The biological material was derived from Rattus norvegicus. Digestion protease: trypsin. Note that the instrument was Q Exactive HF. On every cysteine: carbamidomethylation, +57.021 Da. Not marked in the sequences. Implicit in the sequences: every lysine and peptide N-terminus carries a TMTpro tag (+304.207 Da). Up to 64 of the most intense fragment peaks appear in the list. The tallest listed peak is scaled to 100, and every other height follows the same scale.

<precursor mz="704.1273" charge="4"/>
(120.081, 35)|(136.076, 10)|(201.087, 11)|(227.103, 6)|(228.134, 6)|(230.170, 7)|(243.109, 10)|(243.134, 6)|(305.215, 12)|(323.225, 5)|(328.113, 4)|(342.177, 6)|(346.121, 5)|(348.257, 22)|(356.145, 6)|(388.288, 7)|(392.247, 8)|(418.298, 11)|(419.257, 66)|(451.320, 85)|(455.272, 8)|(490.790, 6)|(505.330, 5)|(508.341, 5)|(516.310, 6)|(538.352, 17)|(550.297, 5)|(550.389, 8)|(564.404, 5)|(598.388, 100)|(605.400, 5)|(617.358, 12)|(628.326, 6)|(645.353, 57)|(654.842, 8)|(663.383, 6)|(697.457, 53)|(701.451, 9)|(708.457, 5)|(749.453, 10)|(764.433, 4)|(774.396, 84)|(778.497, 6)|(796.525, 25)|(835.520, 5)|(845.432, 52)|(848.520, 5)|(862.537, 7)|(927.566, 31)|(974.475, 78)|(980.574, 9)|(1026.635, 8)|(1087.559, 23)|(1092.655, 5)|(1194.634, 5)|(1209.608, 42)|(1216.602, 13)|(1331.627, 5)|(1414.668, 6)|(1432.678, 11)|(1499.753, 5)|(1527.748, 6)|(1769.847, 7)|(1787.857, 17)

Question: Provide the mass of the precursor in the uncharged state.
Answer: Result 2812.480 Da; calc: (m/z − 1.00728) × 4.

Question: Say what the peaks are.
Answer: 451.32 (y1 +K), 598.39 (y2 +F), 697.46 (y3 +V), 796.53 (y4 +V), 927.57 (y5 +M), 1026.64 (y6 +V), 419.26 (b1 +N), 516.31 (b2 +P), 645.35 (b3 +E), 774.40 (b4 +E), 845.43 (b5 +A), 974.48 (b6 +E), 1087.56 (b7 +L), 1216.60 (b8 +E), 1331.63 (b9 +D), 1432.68 (b10 +T), 1787.86 (b13 +LNQ), 628.33 (b3-NH3), 1414.67 (b10-H2O), 1527.75 (b11-H2O), 1769.85 (b13-H2O), 617.36 (a3), 201.09 (EA internal), 227.10 (PE internal), 228.13 (LN internal), 243.11 (NQ internal), 243.13 (EL internal), 342.18 (NQV internal), 356.15 (PEE internal), 120.08 (imm(F)), 305.22 (tag ion)

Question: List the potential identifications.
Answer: NPEEAELEDTLNQVMVVFK
Confidence: 99%

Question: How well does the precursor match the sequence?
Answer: Against the calculated m/z of 704.1276, the error is -0.5 ppm.

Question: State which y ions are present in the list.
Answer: y1, y2, y3, y4, y5 and y6.

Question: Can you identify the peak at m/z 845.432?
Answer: mz=845.432; ion=b5; description=the first 5 residues (NPEEA), charge 1+

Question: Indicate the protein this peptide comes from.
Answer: Cullin-1 (Cul1, A0A8I5Y0H0), residues 436 to 454.